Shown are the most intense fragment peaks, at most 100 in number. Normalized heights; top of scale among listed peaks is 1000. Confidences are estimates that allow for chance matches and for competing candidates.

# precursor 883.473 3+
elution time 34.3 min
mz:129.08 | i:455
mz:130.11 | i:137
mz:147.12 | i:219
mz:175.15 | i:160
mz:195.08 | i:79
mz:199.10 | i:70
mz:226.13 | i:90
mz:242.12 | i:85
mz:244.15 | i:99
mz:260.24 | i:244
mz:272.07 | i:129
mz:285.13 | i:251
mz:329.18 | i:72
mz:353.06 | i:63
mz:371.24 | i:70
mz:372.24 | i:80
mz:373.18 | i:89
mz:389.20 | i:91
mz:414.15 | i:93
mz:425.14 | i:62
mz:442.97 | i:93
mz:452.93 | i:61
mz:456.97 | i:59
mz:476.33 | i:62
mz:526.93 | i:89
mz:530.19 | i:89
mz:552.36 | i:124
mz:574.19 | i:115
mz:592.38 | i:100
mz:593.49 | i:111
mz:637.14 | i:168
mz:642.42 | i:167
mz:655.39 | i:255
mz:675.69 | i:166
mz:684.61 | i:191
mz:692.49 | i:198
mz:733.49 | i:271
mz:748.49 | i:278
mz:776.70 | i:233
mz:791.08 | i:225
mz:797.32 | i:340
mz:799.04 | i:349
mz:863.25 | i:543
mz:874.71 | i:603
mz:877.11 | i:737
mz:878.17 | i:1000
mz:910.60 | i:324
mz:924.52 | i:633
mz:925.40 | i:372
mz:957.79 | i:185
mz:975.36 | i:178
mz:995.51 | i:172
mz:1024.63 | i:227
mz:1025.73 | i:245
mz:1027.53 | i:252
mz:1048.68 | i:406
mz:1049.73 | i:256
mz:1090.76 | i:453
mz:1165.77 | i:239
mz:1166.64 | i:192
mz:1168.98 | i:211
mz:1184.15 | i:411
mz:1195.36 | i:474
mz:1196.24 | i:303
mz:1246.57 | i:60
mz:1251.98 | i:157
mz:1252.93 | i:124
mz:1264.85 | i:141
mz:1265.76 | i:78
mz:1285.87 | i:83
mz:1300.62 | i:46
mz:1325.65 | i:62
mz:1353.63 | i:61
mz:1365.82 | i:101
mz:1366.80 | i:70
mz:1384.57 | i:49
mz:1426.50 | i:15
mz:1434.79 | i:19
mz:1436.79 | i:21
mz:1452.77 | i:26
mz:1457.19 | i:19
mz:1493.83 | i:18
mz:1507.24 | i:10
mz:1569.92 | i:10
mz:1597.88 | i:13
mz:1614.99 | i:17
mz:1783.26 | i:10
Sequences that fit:
1. RQEQLKEDQQTVLKPQFYEIK 0.99
Modified residues: none | Cleavages seen: 17 of 20 | Protein: Nucleolar protein 10 (Nol10, Q5RJG1) | Protein positions: 575-595
Peak assignments:
147.12 → y1 +K
260.24 → y2 +I
389.20 → y3 +E
195.08 → y3^2
552.36 → y4 +Y
924.52 → y7 +PQF
526.93 → y8^2 +K
1165.77 → y9 +L
1264.85 → y10 +V
1365.82 → y11 +T
1493.83 → y12 +Q
1246.57 → y20^2
285.13 → b2 +RQ
414.15 → b3 +E
655.39 → b5 +QL
456.97 → b7^2 +KE
1027.53 → b8 +D
642.42 → b10^2 +QQ
1384.57 → b11 +T
799.04 → b13^2 +VL
863.25 → b14^2 +K
975.36 → b16^2 +PQ
1195.36 → b19^2 +FYE
797.32 → b19^3
1251.98 → b20^2 +I
371.24 → y3-H2O
372.24 → y3-NH3
733.49 → b12-H2O^2
129.08 → a1 or y1-H2O
925.40 → y7 13C
1166.64 → y9 13C
1265.76 → y10 13C

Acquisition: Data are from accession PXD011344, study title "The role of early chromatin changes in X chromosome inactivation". Species sampled: Mus musculus. Experimental condition: strain: TX1072 female embryonic stem cell line or derived clone; material: embryonic stem cell nuclear extract; extract: anti-FLAG immunoprecipitation, on-bead digest. Proteins were subjected to digestion with trypsin. Acquired on Orbitrap Fusion with HCD. The fragment scans are low resolution (about ±0.5 m/z).